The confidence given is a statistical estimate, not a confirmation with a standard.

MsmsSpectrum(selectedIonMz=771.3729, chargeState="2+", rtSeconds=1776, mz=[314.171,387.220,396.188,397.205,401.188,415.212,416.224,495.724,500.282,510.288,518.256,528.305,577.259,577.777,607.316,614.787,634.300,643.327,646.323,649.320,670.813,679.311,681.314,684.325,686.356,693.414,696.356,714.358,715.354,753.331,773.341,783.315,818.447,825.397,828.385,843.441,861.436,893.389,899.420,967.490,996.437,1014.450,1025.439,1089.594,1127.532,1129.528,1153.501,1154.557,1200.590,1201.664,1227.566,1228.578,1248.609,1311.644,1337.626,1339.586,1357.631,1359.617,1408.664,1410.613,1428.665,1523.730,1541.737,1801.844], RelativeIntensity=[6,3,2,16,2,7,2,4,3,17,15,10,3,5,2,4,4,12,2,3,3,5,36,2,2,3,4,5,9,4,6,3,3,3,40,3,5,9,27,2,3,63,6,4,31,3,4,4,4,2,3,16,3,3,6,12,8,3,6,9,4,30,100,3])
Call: IAETIDAFYGDAGAK
Estimated confidence: 0.99
Modified residues: none
Formula: C69H104N16O24
Monoisotopic mass: 1540.7409 Da
Precursor mass error: -6.3 ppm
Share of listed intensity explained: 70%
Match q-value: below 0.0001
From protein: BAR domain-containing protein (PDIGIT_LOCUS6336, A0A9W4UFD5)
Location: 70-84
Taxon: Periconia digitata
Assigned peaks:
m/z 518.256: y(6)
m/z 681.314: y(7)
m/z 828.385: y(8)
m/z 899.420: y(9)
m/z 1014.450: y(10)
m/z 1127.532: y(11)
m/z 1228.578: y(12)
m/z 614.787: y(12)++
m/z 1357.631: y(13)
m/z 679.311: y(13)++
m/z 1428.665: y(14)
m/z 314.171: b(3)
m/z 415.212: b(4)
m/z 528.305: b(5)
m/z 643.327: b(6)
m/z 714.358: b(7)
m/z 861.436: b(8)
m/z 996.437: y(10)-H2O
m/z 670.813: y(13)-NH3++
m/z 397.205: b(4)-H2O
m/z 510.288: b(5)-H2O
m/z 696.356: b(7)-H2O
m/z 843.441: b(8)-H2O
m/z 387.220: a(4)
m/z 1541.737: precursor

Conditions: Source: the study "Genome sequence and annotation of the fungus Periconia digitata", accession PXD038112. Sampled organism(s): Periconia digitata. Mycelium ground in liquid nitrogen, sequential Tris/NaCl/urea/guanidine extraction, reduction, alkylation, trypsin digestion, C18 cleanup; nanoUHPLC timsTOF Pro PASEF DDA, Aurora C18 column, 57 min gradient. Sample details: strain: Y3 (CNCM I-4278); material: mycelium. Proteolysis: trypsin. The experiment used timsTOF Pro as its mass spectrometer.